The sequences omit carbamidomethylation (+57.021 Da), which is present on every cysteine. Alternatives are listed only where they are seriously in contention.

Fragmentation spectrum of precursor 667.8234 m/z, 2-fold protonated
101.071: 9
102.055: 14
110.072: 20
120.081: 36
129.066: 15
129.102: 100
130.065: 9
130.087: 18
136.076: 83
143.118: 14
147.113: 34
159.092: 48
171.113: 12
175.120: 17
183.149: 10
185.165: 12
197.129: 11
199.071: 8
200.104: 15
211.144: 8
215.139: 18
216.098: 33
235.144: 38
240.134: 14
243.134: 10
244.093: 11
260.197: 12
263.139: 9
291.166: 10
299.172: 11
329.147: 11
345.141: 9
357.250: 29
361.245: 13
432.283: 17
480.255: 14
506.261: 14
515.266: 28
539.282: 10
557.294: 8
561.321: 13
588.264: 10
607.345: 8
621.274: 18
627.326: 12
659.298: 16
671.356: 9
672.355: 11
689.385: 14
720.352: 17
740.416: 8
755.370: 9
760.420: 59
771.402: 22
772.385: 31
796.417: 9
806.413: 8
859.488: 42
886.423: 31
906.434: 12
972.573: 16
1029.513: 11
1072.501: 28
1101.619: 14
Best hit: VYWDANNDPLK
Certainty: high, 99%
Mods: none | Theoretical neutral mass: 1333.6303 Da | Explained intensity: 36% | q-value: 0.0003 | Precursor neutral mass: 1333.632 Da | Stretches of unproven order: V1-Y2, A5-D8
Annotation: y1-H2O at 129.102 | y1-NH3 at 130.087 | Y immonium at 136.076 | y1 at 147.113 | W immonium at 159.092 | a2 at 235.144 | y2 at 260.197 | b2 at 263.139 | y3 at 357.250 | y7 at 771.402 | y8 at 886.423 | y9 at 1072.501

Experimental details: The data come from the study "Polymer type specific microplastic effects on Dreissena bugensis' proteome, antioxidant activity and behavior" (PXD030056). Material from Dreissena rostriformis bugensis was analysed. Sample details: material: digestive gland. Digestion was done with trypsin. The instrument was Q Exactive HF-X.